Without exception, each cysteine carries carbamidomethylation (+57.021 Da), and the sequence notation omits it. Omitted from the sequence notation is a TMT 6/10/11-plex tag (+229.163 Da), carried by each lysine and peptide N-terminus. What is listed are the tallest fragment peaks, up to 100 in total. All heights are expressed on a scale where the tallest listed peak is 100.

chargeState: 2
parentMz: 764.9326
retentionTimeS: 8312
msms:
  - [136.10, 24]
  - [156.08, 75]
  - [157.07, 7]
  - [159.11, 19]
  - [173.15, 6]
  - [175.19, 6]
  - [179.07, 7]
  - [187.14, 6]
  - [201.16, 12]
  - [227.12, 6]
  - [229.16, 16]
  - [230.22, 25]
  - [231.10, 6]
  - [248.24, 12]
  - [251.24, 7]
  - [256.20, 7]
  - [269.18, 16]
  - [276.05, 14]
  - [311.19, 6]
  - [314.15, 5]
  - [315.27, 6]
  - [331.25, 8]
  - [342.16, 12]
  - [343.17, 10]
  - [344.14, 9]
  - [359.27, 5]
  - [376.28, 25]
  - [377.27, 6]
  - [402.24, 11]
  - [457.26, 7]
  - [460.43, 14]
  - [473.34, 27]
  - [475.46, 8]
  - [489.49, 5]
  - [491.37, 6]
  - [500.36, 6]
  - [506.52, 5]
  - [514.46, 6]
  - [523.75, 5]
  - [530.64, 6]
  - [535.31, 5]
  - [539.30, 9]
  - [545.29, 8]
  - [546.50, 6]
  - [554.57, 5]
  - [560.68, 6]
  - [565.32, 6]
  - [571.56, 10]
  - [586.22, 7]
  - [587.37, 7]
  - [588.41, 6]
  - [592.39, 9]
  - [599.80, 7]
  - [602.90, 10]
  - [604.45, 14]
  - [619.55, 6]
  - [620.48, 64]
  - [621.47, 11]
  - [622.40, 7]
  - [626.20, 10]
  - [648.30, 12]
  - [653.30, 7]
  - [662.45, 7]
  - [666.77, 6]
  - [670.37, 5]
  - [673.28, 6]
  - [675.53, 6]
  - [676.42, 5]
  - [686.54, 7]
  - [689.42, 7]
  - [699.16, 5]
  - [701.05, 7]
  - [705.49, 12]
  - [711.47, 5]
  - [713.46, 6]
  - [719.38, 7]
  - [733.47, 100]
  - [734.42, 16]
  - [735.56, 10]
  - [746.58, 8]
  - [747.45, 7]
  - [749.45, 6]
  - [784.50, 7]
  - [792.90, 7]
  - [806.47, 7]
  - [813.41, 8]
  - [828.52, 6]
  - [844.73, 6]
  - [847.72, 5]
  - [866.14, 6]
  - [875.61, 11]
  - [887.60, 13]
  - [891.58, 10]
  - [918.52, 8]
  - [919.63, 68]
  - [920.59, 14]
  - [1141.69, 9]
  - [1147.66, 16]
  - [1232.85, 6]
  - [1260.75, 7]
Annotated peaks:
y1: 156.08
immonium W: 159.11
y2-H2O: 251.24
y2: 269.18
b1: 331.25
b2: 402.24
b3: 473.34
a4: 592.39
b4: 620.48
b4 isotope: 621.47
a5: 705.49
b5: 733.47
b5 isotope: 734.42
a6 or y7-H2O: 891.58
b6: 919.63
b6 isotope: 920.59
b8: 1147.66
b9: 1260.75
Sequence: TAAFIWPMLIH
Probability correct: 99%
Modifications: only the fixed ones
Calculated mass: 1527.8475 Da
Precursor error: +2.1 ppm
From protein: ATP-dependent RNA helicase DDX42 (DDX42, Q86XP3)
Position in protein: 304-314
Species: Homo sapiens
Termini: one end was not made by the enzyme
Residues the ladder does not order: P7-M8

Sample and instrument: In terms of species, the sample is from Homo sapiens. Protease: trypsin. MS/MS on Orbitrap Fusion, fragmentation by HCD. Fragment masses are of low resolution, good to about 0.5 m/z.